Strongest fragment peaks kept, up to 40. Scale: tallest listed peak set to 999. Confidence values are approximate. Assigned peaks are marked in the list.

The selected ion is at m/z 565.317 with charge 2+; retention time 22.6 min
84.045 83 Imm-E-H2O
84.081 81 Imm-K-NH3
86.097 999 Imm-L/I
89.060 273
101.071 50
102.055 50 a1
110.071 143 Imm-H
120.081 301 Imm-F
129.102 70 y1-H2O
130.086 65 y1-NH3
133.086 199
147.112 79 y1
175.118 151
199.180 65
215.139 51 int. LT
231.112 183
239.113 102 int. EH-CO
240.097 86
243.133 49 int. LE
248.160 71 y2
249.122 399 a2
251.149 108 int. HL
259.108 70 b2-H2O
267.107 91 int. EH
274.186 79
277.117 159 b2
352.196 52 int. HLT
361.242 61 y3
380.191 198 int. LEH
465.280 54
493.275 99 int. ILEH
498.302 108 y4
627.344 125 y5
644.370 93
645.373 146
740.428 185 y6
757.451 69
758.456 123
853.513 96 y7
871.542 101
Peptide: EFILEHLTK (confidence 50%) / EFIIEHLTK (confidence 50%)
These differ only by I and L, which have the same mass.

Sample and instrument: The proteins were cleaved with trypsin. Fragmented using HCD.